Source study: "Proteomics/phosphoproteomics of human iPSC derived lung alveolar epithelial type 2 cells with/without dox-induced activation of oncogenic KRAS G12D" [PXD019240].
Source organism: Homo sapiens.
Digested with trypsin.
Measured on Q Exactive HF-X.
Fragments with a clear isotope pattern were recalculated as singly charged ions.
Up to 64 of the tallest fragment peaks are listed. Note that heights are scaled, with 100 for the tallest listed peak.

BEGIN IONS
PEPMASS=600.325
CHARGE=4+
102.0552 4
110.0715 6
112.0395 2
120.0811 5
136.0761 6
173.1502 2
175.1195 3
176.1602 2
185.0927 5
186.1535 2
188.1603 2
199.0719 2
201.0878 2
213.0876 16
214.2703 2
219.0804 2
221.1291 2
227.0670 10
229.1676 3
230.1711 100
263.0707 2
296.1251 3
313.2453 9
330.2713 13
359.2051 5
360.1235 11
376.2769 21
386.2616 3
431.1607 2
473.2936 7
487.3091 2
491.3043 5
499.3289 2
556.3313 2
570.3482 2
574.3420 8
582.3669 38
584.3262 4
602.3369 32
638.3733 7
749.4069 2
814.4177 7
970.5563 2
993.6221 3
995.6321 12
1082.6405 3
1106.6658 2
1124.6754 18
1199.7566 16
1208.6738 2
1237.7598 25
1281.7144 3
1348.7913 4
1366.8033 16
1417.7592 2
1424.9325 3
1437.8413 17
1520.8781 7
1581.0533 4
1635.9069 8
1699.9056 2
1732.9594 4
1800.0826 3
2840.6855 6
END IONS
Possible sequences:
1. (+42.01)-SDK(+229.16)PDM(+15.99)AEIEK(+229.16)FDK(+229.16) (prob. 0.99)
Modifications: acetylation on the N-terminus, a TMT 6/10/11-plex tag on K3, oxidation on M6, a TMT 6/10/11-plex tag on K11 and a TMT 6/10/11-plex tag on K14; Calculated mass: 2397.2706 Da; Explained intensity: 65%; Backbone bonds with an ion: 11 of 13; Taxon: Homo sapiens
Annotation: 102.0552 (a1), 120.0811 (immonium F), 227.0670 (b2-H2O), 230.1711 (cleaved tag), 360.1235 (int. PDM(+15.99)), 376.2769 (y1), 431.1607 (int. PDM(+15.99)A), 473.2936 (y2-H2O), 491.3043 (y2), 570.3482 (int. DK(+229.16)P), 574.3420 (a3), 584.3262 (b3-H2O), 602.3369 (b3), 638.3733 (y3), 749.4069 (int. EK(+229.16)FD), 814.4177 (b5), 995.6321 (y4), 1106.6658 (y5-H2O), 1124.6754 (y5), 1237.7598 (y6), 1348.7913 (y7-H2O), 1366.8033 (y7), 1437.8413 (y8), 1520.8781 (y9-CH4SO), 1635.9069 (y10-CH4SO), 1699.9056 (y10), 1732.9594 (y11-CH4SO)